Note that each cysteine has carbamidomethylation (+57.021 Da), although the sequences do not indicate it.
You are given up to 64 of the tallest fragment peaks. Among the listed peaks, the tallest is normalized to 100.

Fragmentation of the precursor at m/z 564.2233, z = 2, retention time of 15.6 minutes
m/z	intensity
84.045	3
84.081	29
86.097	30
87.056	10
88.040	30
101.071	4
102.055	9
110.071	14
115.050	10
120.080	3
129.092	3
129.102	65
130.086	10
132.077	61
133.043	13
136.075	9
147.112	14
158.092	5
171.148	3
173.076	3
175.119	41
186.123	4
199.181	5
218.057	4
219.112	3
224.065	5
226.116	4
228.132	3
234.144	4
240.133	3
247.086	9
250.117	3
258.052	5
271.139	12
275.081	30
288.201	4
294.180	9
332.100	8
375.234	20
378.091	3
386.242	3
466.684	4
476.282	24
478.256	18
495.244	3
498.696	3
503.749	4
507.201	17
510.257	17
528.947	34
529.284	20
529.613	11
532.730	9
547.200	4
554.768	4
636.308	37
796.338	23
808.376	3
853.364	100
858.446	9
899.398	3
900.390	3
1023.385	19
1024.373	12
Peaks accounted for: immonium L/I (86.10), a1 (87.06), immonium C(cam) (133.04), y1-NH3 (158.09), y1 (175.12), int CG (218.06), a2 (247.09), b2-NH3 (258.05), b2 (275.08), y2 (288.20), b3 (332.10), y3 (375.23), int CGC (378.09), y4 (476.28), y8²⁺ (507.20), y5 (636.31), y6 (796.34), y7 (853.36)
Proposed peptide: NCGCCTSLR (0.99)
Modified residues: only the fixed ones
Elemental formula: C40H70N16O16S3
Bond coverage: 8 of 8
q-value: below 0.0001
Protein match: DUF4773 domain-containing protein (A0A7M7GEH6)
Taxon: Nasonia vitripennis
Observed mass: 1126.432 Da
Residues whose order the peaks leave open: none

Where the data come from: The sample was taken from Nasonia vitripennis. The digestion used trypsin. Which instrument? Q Exactive HF.